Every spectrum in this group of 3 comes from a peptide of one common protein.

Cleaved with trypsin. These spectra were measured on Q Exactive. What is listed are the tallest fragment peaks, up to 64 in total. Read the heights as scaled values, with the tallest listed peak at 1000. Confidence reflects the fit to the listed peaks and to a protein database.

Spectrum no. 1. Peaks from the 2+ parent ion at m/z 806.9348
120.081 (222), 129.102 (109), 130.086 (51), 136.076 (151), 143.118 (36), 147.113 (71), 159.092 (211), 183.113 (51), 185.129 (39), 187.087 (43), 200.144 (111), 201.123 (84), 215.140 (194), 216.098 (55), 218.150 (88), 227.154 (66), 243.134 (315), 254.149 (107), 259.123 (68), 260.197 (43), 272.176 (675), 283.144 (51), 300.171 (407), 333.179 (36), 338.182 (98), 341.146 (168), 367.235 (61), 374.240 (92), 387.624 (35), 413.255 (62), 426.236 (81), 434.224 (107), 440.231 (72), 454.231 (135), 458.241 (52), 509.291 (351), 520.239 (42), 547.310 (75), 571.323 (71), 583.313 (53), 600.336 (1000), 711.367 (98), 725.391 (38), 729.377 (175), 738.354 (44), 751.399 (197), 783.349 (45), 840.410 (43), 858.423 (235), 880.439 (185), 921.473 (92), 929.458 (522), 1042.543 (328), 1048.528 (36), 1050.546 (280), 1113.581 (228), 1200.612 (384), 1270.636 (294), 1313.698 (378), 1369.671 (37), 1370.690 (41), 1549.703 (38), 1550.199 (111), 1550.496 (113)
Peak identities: y1 147.11; y2 260.20; y3 374.24; y5 600.34; y6 729.38; y7 858.42; y8 929.46; y9 1042.54; y10 1113.58; y11 1200.61; y12 1313.70; b2 300.17; b3 413.26; b5 571.32; y1-H2O 129.10; y1-NH3 130.09; y5-NH3 583.31; y6-H2O 711.37; y7-H2O 840.41; a2 272.18; int LS-H2O 183.11; int AL 185.13; int LS 201.12; int PEN 341.15; int PENI 454.23; imm(W) 159.09
Peptide call: WLLSALAEEPENIK (confidence 0.99)
Likely interfering peptide: IEVGYGLEGFITDAK, 2+, precursor 806.42. Ions: y2 218.15; b2 243.13; y3 333.18; y4 434.22; y5 547.31; y7 751.40; y8 880.44; y10 1050.55; y12 1270.64

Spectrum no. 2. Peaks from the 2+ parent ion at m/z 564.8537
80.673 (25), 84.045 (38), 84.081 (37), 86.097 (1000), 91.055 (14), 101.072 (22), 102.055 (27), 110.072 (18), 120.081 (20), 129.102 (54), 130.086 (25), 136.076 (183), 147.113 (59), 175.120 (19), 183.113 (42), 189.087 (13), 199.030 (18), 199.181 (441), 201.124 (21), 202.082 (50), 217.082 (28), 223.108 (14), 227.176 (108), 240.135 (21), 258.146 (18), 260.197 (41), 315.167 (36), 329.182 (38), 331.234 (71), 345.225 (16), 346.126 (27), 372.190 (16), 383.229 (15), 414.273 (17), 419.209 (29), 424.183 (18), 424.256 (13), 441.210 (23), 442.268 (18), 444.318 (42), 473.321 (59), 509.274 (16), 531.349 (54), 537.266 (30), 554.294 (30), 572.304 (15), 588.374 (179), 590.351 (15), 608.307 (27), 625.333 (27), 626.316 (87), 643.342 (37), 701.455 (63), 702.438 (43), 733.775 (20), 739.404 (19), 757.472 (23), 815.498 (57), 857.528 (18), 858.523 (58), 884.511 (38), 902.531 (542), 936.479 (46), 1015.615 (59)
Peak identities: y1 147.11; y2 260.20; y3 331.23; y4 444.32; y5 531.35; y6 588.37; y7 701.46; y8 815.50; y9 902.53; y10 1015.62; b2 227.18; y1-H2O 129.10; y1-NH3 130.09; a2 199.18; int IS-H2O 183.11; int IS 201.12; int SN 202.08; int LGS-H2O 240.14; int LGS 258.15; int ISN 315.17; int GSLA 329.18; int SNLG 372.19; imm(K-NH3) 84.08; imm(L/I) 86.10
Peptide call: IISNLGSLALK (confidence 0.99)

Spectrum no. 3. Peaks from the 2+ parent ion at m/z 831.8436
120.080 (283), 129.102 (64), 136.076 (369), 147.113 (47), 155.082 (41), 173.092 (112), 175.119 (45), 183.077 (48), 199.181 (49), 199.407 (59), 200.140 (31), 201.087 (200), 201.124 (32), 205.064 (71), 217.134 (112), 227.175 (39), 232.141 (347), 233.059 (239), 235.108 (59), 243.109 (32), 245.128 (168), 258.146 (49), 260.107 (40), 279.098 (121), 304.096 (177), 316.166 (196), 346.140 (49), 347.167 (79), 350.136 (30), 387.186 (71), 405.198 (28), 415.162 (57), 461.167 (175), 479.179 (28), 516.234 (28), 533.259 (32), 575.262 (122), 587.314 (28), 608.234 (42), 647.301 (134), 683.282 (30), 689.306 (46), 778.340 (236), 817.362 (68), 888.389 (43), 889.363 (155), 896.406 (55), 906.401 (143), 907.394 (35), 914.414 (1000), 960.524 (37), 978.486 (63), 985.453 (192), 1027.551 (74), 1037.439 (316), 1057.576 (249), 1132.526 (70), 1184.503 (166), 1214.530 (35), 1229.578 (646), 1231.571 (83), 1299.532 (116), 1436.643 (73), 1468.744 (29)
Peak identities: y1 147.11; y3 405.20; y4 533.26; y5 647.30; y6 778.34; y7 906.40; y8 1037.44; y9 1184.50; y10 1299.53; b2 201.09; b4 479.18; y1-H2O 129.10; y2-H2O 258.15; y3-H2O 387.19; y4-NH3 516.23; y7-H2O 888.39; y7-NH3 889.36; b2-H2O 183.08; b3-H2O 346.14; b4-H2O 461.17; b5-H2O 608.23; a2 173.09; int AYD 350.14; imm(F) 120.08; imm(Y) 136.08
Peptide call: EAYDFMQMNQEEK (confidence 0.99)

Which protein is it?
Tetratricopeptide repeat protein (FUT82_13150, A0A0B7GWN4, Treponema phagedenis).

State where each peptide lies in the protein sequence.
EAYDFMQMNQEEK (229-241), WLLSALAEEPENIK (320-333), IISNLGSLALK (334-344).

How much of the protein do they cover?
10% of the protein: 38 of 377 residues.